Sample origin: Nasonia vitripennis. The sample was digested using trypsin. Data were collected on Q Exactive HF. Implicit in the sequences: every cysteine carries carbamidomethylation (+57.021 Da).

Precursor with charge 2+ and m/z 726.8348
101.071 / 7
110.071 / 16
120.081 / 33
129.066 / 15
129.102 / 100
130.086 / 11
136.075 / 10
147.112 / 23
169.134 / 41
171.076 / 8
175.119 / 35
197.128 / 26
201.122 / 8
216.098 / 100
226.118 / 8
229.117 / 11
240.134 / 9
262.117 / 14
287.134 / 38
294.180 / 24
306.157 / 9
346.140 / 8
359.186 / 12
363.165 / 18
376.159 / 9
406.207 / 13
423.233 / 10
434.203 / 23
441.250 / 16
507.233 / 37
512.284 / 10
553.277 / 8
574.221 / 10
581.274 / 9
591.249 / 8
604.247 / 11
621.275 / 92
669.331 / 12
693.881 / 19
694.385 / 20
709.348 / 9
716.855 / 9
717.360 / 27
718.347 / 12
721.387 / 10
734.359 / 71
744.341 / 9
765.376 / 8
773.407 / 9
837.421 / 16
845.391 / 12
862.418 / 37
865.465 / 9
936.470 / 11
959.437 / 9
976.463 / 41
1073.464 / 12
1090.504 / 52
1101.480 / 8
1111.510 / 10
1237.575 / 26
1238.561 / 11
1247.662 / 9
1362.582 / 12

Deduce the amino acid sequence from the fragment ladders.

With a charge of 2+, the precursor at m/z 726.8348 amounts to 1451.655 Da as a neutral molecule.

y series, C-terminal end first, starting from the mass of water plus a proton (19.018):
y1 175.119: +156.101 = R
y2 306.157: +131.038 = M
y4 507.233: +201.076 = a gap consistent with N + S
y5 621.275: +114.042 = N
y6 734.359: +113.084 = L/I
y7 862.418: +128.059 = Q
y8 976.463: +114.045 = N
y9 1090.504: +114.041 = N
y10 1237.575: +147.071 = F
Mass difference, last y ion to MH+: 215.09 = a gap consistent with N + T, or Q + S

Reading from the N-terminal end, the b series starts at a proton (1.007):
b2 216.098: +215.091 = a gap consistent with N + T, or Q + S
b3 363.165: +147.067 = F
b5 591.249: +228.084 = a gap consistent with M + P, or N + N

These steps get as far as <gap 215.091>FNNQLN<gap 201.076>MR, leaving the gaps open. Leu and Ile weigh the same, so both are written L.

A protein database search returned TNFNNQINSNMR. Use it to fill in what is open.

215.091 Da is TN, whose residues add up to 215.091.
201.076 Da is SN, whose residues add up to 201.075.
The whole peptide comes to 1451.658 Da, against 1451.655 measured.

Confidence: 0.99
Peak labels: 175.119 -> y(1) | 306.157 -> y(2) | 507.233 -> y(4) | 621.275 -> y(5) | 734.359 -> y(6) | 862.418 -> y(7) | 976.463 -> y(8) | 1090.504 -> y(9) | 1237.575 -> y(10) | 216.098 -> b(2) | 363.165 -> b(3) | 591.249 -> b(5) | 604.247 -> y(5)-NH3 | 845.391 -> y(7)-NH3 | 959.437 -> y(8)-NH3 | 346.140 -> b(3)-NH3 | 574.221 -> b(5)-NH3 | 262.117 -> int NF | 376.159 -> int NFN | 101.071 -> Q immonium | 120.081 -> F immonium